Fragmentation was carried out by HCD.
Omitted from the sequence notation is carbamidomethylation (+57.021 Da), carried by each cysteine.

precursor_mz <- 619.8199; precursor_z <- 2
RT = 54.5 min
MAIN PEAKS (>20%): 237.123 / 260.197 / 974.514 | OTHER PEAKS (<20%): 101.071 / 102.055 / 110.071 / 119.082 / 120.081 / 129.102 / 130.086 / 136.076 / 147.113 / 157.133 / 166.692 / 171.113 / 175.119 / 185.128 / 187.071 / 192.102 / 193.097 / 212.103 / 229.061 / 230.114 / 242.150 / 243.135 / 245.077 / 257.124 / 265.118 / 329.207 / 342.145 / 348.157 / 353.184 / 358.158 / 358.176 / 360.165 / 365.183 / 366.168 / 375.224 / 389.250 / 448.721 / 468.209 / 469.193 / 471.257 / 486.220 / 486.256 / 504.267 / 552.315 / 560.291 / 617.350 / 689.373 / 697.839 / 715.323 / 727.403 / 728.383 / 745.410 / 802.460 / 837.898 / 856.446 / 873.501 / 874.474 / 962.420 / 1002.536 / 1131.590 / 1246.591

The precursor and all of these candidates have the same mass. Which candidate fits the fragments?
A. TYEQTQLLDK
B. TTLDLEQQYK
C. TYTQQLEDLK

C, that is, TYTQQLEDLK. Looking at matched b and y ions, we get 4 for A, 1 for B and 9 for C.

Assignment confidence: 99%
Annotation: immonium Q 101.071, immonium E 102.055, y1-H2O 129.102, y1-NH3 130.086, immonium Y 136.076, y1 147.113, internal TQ-H2O 212.103, internal TQ 230.114, a2 237.123, internal QL 242.150, internal LE 243.135, internal ED 245.077, internal QQ 257.124, y2 260.197, b2 265.118, b3-H2O 348.157, internal LED 358.158, b3 366.168, y3 375.224, internal TQQL 471.257, internal QLED 486.220, y4-H2O 486.256, y4 504.267, y9-H2O^2+ 560.291, y5 617.350, y6-H2O 727.403, y6-NH3 728.383, y6 745.410, y7-NH3 856.446, b8-NH3 962.420, y8 974.514